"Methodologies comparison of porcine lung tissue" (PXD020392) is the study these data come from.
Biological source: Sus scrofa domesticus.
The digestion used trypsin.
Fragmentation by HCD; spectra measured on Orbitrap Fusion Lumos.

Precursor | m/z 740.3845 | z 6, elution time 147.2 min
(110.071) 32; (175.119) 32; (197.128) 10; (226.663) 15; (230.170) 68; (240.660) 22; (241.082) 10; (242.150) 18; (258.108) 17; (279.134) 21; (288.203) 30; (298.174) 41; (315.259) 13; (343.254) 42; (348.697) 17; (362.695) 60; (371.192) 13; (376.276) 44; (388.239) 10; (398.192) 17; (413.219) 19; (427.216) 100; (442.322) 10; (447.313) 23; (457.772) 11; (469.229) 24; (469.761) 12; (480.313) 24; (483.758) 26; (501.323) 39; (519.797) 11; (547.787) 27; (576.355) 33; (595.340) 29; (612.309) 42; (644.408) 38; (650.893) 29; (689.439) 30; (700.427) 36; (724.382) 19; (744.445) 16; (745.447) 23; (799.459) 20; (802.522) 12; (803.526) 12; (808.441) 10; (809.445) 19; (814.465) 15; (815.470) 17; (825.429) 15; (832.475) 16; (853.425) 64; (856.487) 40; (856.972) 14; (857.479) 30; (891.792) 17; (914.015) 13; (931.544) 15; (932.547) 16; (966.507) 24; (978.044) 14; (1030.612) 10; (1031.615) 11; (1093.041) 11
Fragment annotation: 110.071 (Imm-H) | 175.119 (y1+) | 230.170 (cleaved tag) | 240.660 (b2++) | 242.150 (IQ internal) | 258.108 (QE internal) | 288.203 (y2+) | 298.174 (b3++) | 315.259 (a1+) | 343.254 (b1+) | 362.695 (b4++) | 371.192 (EIQ internal) | 427.216 (b5++) | 480.313 (b2+) | 483.758 (b6++) | 547.787 (b7++) | 595.340 (b3+) | 644.408 (y6+) | 650.893 (y10++) | 700.427 (y11++) | 724.382 (b4+) | 825.429 (a5+) | 853.425 (b5+) | 856.487 (y8+) | 966.507 (b6+)
Sequence: (+229.16)-LHDEEIQELQAQIQEQHVQIDM(+15.99)DVSK(+229.16)PDLTAALR with a sodium ion in place of a proton (+21.982 Da); the site is not settled, uncertain
Neutral mass: 4436.263 Da